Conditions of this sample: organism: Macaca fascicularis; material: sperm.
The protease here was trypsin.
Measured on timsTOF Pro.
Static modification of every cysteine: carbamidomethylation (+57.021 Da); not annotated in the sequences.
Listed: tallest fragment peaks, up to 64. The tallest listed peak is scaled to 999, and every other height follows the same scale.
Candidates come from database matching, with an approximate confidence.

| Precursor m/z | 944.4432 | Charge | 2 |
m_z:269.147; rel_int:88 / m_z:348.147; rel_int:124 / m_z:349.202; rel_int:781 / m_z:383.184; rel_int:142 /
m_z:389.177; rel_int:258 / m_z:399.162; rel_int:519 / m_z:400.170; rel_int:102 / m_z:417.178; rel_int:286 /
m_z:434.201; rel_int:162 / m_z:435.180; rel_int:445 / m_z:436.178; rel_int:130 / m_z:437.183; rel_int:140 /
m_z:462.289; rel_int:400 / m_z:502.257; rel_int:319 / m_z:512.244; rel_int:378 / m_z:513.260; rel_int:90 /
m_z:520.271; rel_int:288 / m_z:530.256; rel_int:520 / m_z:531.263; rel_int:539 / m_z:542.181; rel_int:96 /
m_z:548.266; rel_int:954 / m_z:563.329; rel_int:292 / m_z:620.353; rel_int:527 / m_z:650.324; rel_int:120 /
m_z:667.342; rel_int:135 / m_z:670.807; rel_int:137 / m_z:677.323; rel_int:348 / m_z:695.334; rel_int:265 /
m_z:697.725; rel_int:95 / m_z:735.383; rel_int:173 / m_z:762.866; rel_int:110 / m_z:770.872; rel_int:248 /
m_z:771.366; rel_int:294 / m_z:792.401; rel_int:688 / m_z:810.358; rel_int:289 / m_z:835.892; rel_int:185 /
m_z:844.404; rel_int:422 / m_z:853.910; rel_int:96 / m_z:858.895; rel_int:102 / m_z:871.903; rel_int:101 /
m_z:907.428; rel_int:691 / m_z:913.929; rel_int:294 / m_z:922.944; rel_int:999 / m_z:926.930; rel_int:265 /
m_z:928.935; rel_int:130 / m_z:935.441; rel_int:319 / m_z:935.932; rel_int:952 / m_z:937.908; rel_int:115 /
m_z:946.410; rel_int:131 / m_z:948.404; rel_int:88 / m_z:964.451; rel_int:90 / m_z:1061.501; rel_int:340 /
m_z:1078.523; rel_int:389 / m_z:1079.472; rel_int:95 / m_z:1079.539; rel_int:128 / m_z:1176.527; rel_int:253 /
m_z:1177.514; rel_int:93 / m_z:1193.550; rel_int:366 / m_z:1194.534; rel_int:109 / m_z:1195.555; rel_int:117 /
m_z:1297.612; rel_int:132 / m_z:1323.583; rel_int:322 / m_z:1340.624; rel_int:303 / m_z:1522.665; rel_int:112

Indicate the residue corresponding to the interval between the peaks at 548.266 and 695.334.
Gap: 147.068 | Match: phenylalanine (F) | Residue mass: 147.068

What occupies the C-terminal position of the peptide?
K (lysine).

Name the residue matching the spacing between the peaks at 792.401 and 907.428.
Spacing 115.027 -> aspartate (D), residue mass 115.027.

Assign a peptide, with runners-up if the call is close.
EAFSLFDK(+43.01)DGDGTITTK (prob. 0.90)

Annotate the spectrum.
* 348.147 = b_3
* 349.202 = y_3
* 417.178 = b_4-H2O
* 434.201 = internal FDK(+43.01)
* 435.180 = b_4
* 462.289 = y_4
* 520.271 = a_5
* 530.256 = b_5-H2O
* 531.263 = y_10-NH3 2+
* 548.266 = b_5
* 563.329 = y_5
* 620.353 = y_6
* 667.342 = a_6
* 670.807 = y_12 2+
* 677.323 = b_6-H2O
* 695.334 = b_6
* 735.383 = y_7
* 770.872 = y_14 2+
* 792.401 = y_8
* 810.358 = b_7
* 835.892 = y_15-NH3 2+
* 844.404 = y_15 2+
* 907.428 = y_9
* 935.441 = parent-H2O 2+
* 935.932 = parent-NH3 2+
* 1061.501 = y_10-NH3
* 1078.523 = y_10
* 1079.472 = b_9-NH3
* 1176.527 = y_11-NH3
* 1193.550 = y_11
* 1323.583 = y_12-NH3
* 1340.624 = y_12
* 1522.665 = b_14-NH3

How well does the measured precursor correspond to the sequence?
That is an error of -9.5 ppm, since the calculated m/z is 944.4522.

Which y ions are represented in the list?
y3, y4, y5, y6, y7, y8, y9, y10, y11, y12, y14 and y15.

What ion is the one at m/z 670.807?
m/z 670.807 = y_12 2+; the last 12 residues (FDKDGDGTITTK), charge 2+.